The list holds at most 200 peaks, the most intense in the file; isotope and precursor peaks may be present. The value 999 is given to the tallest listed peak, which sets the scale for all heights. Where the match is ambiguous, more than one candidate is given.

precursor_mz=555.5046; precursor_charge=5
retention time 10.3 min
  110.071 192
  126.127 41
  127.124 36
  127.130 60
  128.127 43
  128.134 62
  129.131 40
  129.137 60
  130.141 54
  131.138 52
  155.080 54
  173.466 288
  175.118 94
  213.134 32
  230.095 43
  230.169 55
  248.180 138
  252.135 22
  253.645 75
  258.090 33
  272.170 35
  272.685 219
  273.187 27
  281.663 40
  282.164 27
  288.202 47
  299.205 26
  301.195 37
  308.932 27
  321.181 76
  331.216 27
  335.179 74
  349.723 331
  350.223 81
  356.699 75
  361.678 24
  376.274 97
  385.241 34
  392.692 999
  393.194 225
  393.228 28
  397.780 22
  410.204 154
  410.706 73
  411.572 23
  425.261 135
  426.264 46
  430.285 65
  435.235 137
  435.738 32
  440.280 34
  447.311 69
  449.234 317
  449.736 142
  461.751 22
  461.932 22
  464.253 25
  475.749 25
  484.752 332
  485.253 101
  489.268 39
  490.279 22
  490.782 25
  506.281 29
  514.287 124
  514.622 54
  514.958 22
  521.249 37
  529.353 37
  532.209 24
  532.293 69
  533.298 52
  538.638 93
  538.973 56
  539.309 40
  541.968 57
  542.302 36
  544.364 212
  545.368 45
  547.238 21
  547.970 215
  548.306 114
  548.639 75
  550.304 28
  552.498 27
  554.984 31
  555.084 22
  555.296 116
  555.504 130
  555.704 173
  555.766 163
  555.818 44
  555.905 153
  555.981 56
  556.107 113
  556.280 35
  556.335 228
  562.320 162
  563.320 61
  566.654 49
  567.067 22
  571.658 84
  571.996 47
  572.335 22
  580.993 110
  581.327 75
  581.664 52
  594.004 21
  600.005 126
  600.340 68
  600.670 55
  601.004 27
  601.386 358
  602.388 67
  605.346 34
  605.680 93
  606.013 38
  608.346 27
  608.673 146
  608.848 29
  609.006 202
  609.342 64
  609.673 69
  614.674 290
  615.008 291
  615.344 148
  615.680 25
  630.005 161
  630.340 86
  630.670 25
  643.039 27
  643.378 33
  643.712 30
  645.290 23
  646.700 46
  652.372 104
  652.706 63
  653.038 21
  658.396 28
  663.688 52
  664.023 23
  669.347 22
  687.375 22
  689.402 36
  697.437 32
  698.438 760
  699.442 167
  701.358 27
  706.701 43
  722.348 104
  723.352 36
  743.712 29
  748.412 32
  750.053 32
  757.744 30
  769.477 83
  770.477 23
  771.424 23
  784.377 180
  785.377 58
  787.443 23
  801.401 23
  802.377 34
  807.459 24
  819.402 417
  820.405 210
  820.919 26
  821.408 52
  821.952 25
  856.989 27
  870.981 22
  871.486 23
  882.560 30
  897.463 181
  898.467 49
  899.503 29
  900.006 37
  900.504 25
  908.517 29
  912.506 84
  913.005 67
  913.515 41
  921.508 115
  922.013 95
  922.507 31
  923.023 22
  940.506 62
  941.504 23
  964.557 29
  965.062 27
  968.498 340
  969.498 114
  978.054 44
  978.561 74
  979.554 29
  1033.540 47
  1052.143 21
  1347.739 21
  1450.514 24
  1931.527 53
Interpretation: (tmt)-RAPAPGEAPRPPNTVTIPC(cam)HHIR
ID confidence: almost certain, 99%
Elemental formula: C118[13C]4H198N39[15N]O32S | Share of listed intensity explained: 34% | Cleavages seen: 13 of 22 | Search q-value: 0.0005 | Protein: Putative woronin body protein (CTHT_0014000, G0S1L2) | Species: Chaetomium thermophilum
Fragment annotation: 110.07 is imm H; 126.13 is tag reporter; 127.12 is tag reporter; 127.13 is tag reporter; 128.13 is tag reporter; 128.13 is tag reporter; 129.13 is tag reporter; 129.14 is tag reporter; 130.14 is tag reporter; 131.14 is tag reporter; 175.12 is y1; 213.13 is y3++; 230.17 is intact tag; 281.66 is y4++; 282.16 is y4++ iso1; 288.20 is y2; 361.68 is y5++; 410.20 is y6++; 410.71 is y6++ iso1; 411.57 is b10+++; 425.26 is y3; 426.26 is y3 iso1; 440.28 is b2-NH3; 490.28 is b8++; 490.78 is b8++ iso1; 514.29 is b13+++; 514.62 is b13+++ iso1; 514.96 is b13+++ iso2; 532.21 is internal PC(cam)HH; 547.97 is b14+++; 548.31 is b14+++ iso1; 548.64 is b14+++ iso2; 555.50 is parent^5; 555.70 is parent^5 iso1; 555.91 is parent^5 iso2; 556.11 is parent^5 iso3; 562.32 is y4; 563.32 is y4 iso1; 580.99 is b15+++; 581.33 is b15+++ iso1; 581.66 is b15+++ iso2; 608.35 is b10-NH3++; 608.85 is b10-NH3++ iso1; 614.67 is b16+++; 615.01 is b16+++ iso1; 615.34 is b16+++ iso2; 615.68 is b16+++ iso3; 645.29 is internal PC(cam)HHI; 652.37 is b17+++; 652.71 is b17+++ iso1; 653.04 is b17+++ iso2; 722.35 is y5; 723.35 is y5 iso1; 802.38 is y6-NH3; 819.40 is y6; 820.41 is y6 iso1; 821.41 is y6 iso2; 870.98 is b15++; 871.49 is b15++ iso1; 908.52 is b7; 912.51 is b16-H2O++; 913.01 is b16-H2O++ iso1; 913.52 is b16-H2O++ iso2; 921.51 is b16++; 922.01 is b16++ iso1; 922.51 is b16++ iso2; 978.05 is b17++; 978.56 is b17++ iso1; 1033.54 is y8

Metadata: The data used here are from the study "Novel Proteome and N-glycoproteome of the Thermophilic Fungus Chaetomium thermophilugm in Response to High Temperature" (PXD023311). Sample source (organism): Thermochaetoides thermophila. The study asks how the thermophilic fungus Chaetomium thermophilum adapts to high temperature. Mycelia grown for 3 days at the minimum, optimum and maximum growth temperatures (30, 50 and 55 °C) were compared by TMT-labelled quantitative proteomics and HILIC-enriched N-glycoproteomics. The sample: strain: CGMCC 3.17990; material: mycelium; medium: CCM medium; time: 3 days growth; temperature: 30, 50 and 55 °C mixed in one TMT set; fraction: 18. Proteins were proteolysed with trypsin. Tandem mass spectra were obtained on Q Exactive Plus by means of HCD fragmentation.